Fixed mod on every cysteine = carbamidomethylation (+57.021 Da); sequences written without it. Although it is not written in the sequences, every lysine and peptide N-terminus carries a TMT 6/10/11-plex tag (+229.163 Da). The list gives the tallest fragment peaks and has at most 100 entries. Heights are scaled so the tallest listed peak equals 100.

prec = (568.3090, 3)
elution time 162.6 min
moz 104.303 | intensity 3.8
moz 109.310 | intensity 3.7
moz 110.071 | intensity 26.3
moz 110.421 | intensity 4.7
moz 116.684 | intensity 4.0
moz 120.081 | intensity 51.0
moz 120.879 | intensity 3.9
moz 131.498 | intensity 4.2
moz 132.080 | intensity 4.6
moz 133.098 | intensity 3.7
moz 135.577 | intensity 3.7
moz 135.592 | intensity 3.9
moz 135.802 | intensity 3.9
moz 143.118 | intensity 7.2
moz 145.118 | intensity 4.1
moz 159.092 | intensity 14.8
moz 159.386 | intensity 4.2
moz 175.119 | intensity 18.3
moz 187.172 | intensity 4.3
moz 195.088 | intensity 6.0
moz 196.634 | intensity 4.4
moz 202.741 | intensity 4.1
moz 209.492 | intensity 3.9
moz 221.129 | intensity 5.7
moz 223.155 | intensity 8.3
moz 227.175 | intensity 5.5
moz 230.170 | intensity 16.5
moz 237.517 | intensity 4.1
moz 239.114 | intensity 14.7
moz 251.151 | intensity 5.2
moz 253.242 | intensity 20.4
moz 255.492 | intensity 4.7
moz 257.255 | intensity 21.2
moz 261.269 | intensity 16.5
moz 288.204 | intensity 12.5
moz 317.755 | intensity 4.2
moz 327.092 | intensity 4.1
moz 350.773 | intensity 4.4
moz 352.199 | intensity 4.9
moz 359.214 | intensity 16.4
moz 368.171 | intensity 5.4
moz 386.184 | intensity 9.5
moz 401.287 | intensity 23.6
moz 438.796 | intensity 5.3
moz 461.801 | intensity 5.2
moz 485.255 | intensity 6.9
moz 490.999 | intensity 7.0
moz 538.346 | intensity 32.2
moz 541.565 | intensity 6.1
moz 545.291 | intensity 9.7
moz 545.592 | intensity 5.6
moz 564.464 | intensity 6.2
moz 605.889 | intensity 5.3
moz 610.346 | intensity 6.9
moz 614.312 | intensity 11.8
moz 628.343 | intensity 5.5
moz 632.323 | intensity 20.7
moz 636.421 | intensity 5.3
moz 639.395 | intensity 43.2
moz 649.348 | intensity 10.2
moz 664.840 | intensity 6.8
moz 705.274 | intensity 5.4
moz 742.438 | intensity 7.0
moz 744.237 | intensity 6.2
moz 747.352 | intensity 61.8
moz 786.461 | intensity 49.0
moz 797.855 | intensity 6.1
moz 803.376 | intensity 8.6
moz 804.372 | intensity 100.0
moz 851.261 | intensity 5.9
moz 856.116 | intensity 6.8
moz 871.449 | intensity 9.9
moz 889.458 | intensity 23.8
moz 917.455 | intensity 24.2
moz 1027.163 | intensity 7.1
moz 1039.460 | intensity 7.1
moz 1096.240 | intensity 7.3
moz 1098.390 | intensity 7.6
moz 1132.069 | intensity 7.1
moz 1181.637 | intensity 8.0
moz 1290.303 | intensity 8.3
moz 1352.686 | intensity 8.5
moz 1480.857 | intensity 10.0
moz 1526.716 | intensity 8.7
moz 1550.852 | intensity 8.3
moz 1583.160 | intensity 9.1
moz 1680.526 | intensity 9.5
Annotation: immonium H at 110.071; immonium F at 120.081; immonium W at 159.092; y1 at 175.119; internal HI-CO at 223.155; internal IL at 227.175; intact tag at 230.170; internal TH at 239.114; internal HI at 251.151; y2 at 288.204; internal THI at 352.199; b1 at 359.214; internal FTH-H2O at 368.171; internal FTH at 386.184; y3 at 401.287; y4 at 538.346; b2 at 545.291; b3-H2O at 614.312; b3 at 632.323; y5 at 639.395; b4 at 747.352; y6 at 786.461; b5 at 804.372; a6 at 889.458; b6 at 917.455
First choice: EWSDGLFTHILR
Assignment confidence: near certain, 99%
Calculated mass: 1701.9041 Da
Mass error: +0.6 ppm
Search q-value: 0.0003
Order not shown by the fragments: none

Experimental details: The sample material stems from Mytilus galloprovincialis. Conditions of this sample: run type: fraction series; material: gills; mixed conditions: control, solvent control (acetone) and TDCPP 10 µg/L at 7 and 28 days; extract: high pH reversed-phase peptide fraction; fraction: fraction 6. enzyme=trypsin. Note that the instrument was LTQ Orbitrap Elite.